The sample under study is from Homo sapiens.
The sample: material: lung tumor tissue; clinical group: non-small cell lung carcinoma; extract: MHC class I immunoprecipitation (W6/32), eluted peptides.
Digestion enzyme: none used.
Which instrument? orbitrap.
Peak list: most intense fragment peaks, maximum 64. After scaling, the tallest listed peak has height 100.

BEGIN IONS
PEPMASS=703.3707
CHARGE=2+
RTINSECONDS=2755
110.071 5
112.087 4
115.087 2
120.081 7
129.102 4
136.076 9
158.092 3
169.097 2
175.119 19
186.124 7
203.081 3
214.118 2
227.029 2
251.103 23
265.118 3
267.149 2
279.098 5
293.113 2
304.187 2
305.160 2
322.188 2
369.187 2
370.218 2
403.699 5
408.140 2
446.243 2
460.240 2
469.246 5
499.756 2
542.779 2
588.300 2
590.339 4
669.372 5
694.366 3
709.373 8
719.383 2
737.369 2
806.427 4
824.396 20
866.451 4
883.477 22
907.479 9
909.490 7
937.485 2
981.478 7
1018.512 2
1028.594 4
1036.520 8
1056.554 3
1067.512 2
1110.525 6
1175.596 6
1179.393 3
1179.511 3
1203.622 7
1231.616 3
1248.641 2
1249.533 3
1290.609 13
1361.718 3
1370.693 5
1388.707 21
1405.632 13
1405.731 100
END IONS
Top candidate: NVRETHSLFFR
Chance of being right: 99%
Formula: C63H96N20O17 | Cleavages seen: 9 of 10 | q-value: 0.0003 | Protein match: Dolichyl-diphosphooligosaccharide--protein glycosyltransferase 48 kDa subunit (DDOST, P39656) | Residues: 55-65 | Species: Homo sapiens | Neutral mass: 1404.727 Da | Order taken from the database: N1-V2
Labelled peaks: 110.071 (imm. H), 112.087 (imm. R-NH3), 120.081 (imm. F), 158.092 (y1-NH3), 175.119 (y1), 186.124 (a2), 214.118 (b2), 305.160 (y2-NH3), 322.188 (y2), 369.187 (b6++), 370.218 (b3), 403.699 (b7-H2O++), 460.240 (b8-H2O++), 469.246 (b8++), 542.779 (b9++), 588.300 (y9-NH3++), 669.372 (y5), 694.366 (parent-H2O++), 709.373 (a6), 737.369 (b6), 806.427 (y6), 824.396 (b7), 907.479 (y7), 909.490 (a8), 937.485 (b8), 1018.512 (y8-H2O), 1036.520 (y8), 1175.596 (y9-NH3), 1203.622 (a10), 1231.616 (b10), 1405.731 (parent)